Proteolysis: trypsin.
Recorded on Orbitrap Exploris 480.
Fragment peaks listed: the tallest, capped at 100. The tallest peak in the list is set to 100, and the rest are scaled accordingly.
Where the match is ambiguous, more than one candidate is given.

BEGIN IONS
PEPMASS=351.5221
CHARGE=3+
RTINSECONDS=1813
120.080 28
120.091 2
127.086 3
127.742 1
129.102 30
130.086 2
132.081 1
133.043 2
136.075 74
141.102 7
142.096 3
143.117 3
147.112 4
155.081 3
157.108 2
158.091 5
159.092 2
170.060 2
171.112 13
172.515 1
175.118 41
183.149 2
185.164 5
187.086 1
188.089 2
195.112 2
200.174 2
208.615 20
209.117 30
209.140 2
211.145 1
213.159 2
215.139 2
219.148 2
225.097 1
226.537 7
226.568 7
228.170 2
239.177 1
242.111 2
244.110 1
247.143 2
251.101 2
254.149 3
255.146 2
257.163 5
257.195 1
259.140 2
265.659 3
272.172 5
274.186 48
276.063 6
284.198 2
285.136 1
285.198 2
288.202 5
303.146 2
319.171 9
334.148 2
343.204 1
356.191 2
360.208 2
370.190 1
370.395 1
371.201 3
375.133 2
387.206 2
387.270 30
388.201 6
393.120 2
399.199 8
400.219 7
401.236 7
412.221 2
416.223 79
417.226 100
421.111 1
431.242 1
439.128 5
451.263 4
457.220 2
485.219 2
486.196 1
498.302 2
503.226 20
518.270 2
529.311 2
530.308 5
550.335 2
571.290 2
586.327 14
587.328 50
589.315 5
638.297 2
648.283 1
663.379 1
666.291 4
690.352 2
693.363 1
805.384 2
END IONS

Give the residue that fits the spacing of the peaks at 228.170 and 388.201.
The gap comes to 160.031. The residue that fits is cysteine (C) with carbamidomethylation, residue mass 160.031.

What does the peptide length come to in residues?
Residues: 8.

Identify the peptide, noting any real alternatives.
KVC(+57.02)DYLVR
Probability: 0.99

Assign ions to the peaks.
C(cam) immonium 133.043; Y immonium 136.075; y1-H2O 157.108; y1-NH3 158.091; y1 175.118; a2 200.174; b2-NH3 211.145; b2 228.170; y2-NH3 257.163; y2 274.186; a3 360.208; b3-H2O 370.190; internal-VC(+57.02)D 375.133; y3 387.270; b3 388.201; internal-C(+57.02)DY 439.128; b4-H2O 485.219; b4-NH3 486.196; b4 503.226; y4 550.335; a5 638.297; b5-H2O 648.283; b5 666.291

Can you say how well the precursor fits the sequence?
By calculation the m/z is 351.5234, which means an error of -3.8 ppm.

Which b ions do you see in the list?
b2, b3, b4 and b5.

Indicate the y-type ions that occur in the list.
y1, y2, y3 and y4.

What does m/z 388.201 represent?
The signal at m/z 388.201 is annotated b3: the first 3 residues (KVC), charge 1+.